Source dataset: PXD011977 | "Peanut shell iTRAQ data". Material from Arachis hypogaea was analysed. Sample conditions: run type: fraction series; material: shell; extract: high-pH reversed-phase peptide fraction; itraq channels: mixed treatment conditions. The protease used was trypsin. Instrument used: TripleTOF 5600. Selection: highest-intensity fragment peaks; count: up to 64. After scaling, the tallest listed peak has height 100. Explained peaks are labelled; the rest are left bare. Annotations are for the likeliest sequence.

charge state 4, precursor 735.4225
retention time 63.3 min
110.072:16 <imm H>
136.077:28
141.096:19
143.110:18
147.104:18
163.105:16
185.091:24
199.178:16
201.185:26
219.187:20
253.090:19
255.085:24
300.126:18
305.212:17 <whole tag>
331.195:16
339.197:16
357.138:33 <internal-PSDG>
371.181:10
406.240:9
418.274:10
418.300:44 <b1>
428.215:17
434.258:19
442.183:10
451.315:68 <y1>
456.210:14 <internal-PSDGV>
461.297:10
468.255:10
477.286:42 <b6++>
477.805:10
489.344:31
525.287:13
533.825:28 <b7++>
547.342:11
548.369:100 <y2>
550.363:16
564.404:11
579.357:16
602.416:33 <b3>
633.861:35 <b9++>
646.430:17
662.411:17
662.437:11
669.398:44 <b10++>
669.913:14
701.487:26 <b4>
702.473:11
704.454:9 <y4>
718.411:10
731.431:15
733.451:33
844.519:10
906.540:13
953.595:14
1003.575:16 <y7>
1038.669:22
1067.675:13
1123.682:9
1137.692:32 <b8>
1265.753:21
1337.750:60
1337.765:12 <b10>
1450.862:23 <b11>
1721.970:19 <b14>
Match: [+304.2054]-IALVHDIAEAIVGDITPSDGVPK[+304.2054] [99%]
PTMs: an iTRAQ 8-plex tag on the N-terminus and an iTRAQ 8-plex tag on K23
Chemical formula: C118[13C]14H220N32[15N]2O40
Intensity explained: 44%
Neutral mass: 2937.661 Da
Stretches of unproven order: A2-L3, H5-D6, V12-D14, I15-T16, P17-D19, G20-V21